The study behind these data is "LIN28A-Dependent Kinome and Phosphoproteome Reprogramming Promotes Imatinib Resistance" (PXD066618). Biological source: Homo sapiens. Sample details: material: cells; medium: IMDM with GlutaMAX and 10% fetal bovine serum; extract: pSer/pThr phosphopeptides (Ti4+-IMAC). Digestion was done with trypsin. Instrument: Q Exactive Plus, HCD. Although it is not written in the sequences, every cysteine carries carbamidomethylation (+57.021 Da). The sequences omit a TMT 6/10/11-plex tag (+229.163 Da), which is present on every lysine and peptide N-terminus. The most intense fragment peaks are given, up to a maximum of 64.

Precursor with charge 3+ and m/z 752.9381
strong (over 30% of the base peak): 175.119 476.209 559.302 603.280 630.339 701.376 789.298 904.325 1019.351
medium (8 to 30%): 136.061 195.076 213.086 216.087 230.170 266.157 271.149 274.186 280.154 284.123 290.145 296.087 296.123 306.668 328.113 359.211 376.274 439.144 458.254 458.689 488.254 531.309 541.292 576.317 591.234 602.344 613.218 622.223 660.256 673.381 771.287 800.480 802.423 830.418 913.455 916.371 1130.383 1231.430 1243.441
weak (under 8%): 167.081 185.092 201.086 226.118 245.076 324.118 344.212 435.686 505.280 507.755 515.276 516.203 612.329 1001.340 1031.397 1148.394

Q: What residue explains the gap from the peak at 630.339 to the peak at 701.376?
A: Here the gap is 71.037, a match for alanine (A) with its residue mass of 71.037.

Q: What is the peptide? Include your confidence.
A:
1) NNTAAET[+79.9663]EDDES[+79.9663]DGEDR	almost certain, 99%

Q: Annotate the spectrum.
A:
175.119  y1
201.086  int AE
230.170  tag ion
245.076  int ED
290.145  y2
296.123  y5 2+
344.212  b1
458.254  b2
476.209  y4
531.309  a3
541.292  b3-H2O
559.302  b3
591.234  y5
602.344  a4
612.329  b4-H2O
630.339  b4
660.256  y6-H3PO4
673.381  a5
701.376  b5
789.298  y7-H3PO4
802.423  a6
830.418  b6
904.325  y8-H3PO4
913.455  b7-H3PO4
1019.351  y9-H3PO4
1148.394  y10-H3PO4

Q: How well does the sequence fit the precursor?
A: Calculated m/z 752.9387 implies an error of -0.8 ppm.

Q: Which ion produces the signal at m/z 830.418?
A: What appears at m/z 830.418 is b6, namely the first 6 residues (NNTAAE), charge 1+.